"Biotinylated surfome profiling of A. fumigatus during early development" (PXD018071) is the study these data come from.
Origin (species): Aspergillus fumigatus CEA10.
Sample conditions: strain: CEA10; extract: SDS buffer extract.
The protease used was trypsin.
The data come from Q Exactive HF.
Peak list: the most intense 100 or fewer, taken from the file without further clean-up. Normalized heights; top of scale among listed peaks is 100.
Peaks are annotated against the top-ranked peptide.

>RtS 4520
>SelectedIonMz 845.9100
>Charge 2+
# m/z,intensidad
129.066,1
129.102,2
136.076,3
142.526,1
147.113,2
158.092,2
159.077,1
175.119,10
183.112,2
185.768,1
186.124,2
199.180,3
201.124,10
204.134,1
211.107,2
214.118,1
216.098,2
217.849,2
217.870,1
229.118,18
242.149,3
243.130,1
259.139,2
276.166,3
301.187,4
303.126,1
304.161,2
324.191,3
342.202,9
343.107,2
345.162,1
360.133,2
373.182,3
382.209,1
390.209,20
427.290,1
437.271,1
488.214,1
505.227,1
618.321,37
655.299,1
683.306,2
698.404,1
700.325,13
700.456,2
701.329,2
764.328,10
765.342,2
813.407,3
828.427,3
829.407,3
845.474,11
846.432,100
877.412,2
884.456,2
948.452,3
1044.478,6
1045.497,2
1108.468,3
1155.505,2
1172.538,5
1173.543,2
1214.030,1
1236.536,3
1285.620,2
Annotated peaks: 175.119: y1 +R, 304.161: y2 +E, 764.328: y6, 877.412: y7 +L, 948.452: y8 +A, 1108.468: y9 +C[+57.0215], 1236.536: y10 +Q, 229.118: b2 +EV, 342.202: b3 +L, 158.092: y1-NH3, 700.325: y6-CH4SO, 813.407: y7-CH4SO, 1044.478: y9-CH4SO, 1172.538: y10-CH4SO, 1285.620: y11-CH4SO, 211.107: b2-H2O, 324.191: b3-H2O, 437.271: b4-H2O, 201.124: a2, 345.162: internal C[+57.0215]AL, 360.133: internal QC[+57.0215]A, 701.329: y6-CH4SO M+1, 1173.543: y10-CH4SO M+1
Possible sequences:
- EVLIQC[+57.0215]ALPSM[+15.9949]EER | 0.99
Modified residues: carbamidomethylation on C6 and oxidation on M11
Formula: C70H119N19O25S2
Calculated monoisotopic mass: 1689.8066 Da
Precursor error: -0.7 ppm
Share of listed intensity explained: 33%
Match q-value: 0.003
From protein: Acetyl-CoA carboxylase (CUT6, A0A9P8NP38)
Taxon: Aspergillus fumigatus
Observed mass: 1689.805 Da
Order not shown by the fragments: E1-V2, P9-E12